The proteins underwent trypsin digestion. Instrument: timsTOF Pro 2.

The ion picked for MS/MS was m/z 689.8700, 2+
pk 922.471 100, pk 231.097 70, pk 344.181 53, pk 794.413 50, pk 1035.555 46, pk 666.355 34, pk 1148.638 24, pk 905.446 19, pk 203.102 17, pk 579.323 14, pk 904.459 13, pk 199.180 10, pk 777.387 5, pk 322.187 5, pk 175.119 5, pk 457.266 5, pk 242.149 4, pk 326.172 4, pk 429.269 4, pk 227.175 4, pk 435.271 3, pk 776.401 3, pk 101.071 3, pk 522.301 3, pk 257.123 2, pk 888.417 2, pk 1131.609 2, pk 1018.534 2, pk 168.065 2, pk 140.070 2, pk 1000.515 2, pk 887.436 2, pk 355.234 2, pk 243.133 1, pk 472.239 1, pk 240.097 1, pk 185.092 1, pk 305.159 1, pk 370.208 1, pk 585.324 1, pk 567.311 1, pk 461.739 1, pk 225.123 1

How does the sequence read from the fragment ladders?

The precursor at m/z 689.8700 with charge 2+ has a neutral mass of 1377.725 Da.

The y-ion series, read from the C-terminus, with a start of 19.018 (water plus a proton):
y1 175.119: +156.101 = R
y2 322.187: +147.068 = F
y3 435.271: +113.084 = L/I
y4 522.301: +87.030 = S
y5 579.323: +57.022 = G
y6 666.355: +87.032 = S
y7 794.413: +128.058 = Q
y8 922.471: +128.058 = Q
y9 1035.555: +113.084 = L/I
y10 1148.638: +113.083 = L/I
Final y -> MH+: 230.09 = tentatively E + T, or M + V, order unknown

b ions read from the N-terminal end; the starting point is a proton (1.007):
b2 231.097: +230.090 = tentatively E + T, or M + V, order unknown
b3 344.181: +113.084 = L/I
b4 457.266: +113.085 = L/I
b5 585.324: +128.058 = Q

Result: <gap 230.090>LLQQSGSLFR, incomplete where a mass is shown. I and L are not distinguished.

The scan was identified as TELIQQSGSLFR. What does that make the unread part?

The gap of 230.090 is TE, calculated 230.090.
Calculated mass 1377.725 Da; observed 1377.725 Da.

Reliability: high
Ion assignments:
101.071 → imm Q
175.119 → y1
199.180 → int. LI-CO
203.102 → a2
225.123 → int. EL-H2O
227.175 → int. LI
231.097 → b2
242.149 → int. IQ
243.133 → int. EL
257.123 → int. QQ
305.159 → y2-NH3
322.187 → y2
326.172 → b3-H2O
344.181 → b3
355.234 → int. LIQ
370.208 → int. IQQ
429.269 → a4
435.271 → y3
457.266 → b4
461.739 → y8 2+
522.301 → y4
567.311 → b5-H2O
579.323 → y5
585.324 → b5
666.355 → y6
776.401 → y7-H2O
777.387 → y7-NH3
794.413 → y7
904.459 → y8-H2O
905.446 → y8-NH3
922.471 → y8
1018.534 → y9-NH3
1035.555 → y9
1131.609 → y10-NH3
1148.638 → y10